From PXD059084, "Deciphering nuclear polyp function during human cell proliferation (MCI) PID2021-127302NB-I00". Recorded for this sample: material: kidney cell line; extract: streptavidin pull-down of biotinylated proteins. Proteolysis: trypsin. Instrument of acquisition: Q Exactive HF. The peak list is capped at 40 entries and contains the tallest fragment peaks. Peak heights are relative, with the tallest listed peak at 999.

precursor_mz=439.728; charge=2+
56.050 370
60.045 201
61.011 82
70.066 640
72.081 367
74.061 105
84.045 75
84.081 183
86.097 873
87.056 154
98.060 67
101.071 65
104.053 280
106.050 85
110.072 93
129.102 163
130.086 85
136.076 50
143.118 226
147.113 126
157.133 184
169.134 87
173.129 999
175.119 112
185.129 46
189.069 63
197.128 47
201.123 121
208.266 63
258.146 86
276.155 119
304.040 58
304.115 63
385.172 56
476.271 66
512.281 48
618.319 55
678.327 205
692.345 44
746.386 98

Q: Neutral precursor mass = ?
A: Taking the proton mass 1.00728 off the m/z and then multiplying by 2 gives 877.441 Da.

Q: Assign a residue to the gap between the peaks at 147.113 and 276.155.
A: With a residue mass of 129.043, glutamate (E) matches the gap of 129.042.

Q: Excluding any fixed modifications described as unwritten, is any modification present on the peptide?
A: None.

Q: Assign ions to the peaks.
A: 173.13 -> a2 | 86.10 -> imm L/I | 72.08 -> imm V | 678.33 -> y6 | 60.05 -> a1 | 84.08 -> imm K-NH3 | 129.10 -> y1-H2O | 147.11 -> y1 | 201.12 -> b2 | 276.16 -> y2 | 74.06 -> imm T | 258.15 -> y2-H2O | 130.09 -> y1-NH3 | 84.05 -> imm E-H2O | 476.27 -> y4 | 304.12 -> int. SDT | 385.17 -> b4-H2O

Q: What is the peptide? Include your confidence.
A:
1. SLSDTVEK (prob. 99%)

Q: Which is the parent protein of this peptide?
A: Dynactin subunit 1 (DCTN1, Q14203), residues 1194 to 1201.

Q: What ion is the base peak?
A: Identity of m/z 173.129: a2 - the first 2 residues (SL), charge 1+, minus CO.

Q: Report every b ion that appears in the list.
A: b2.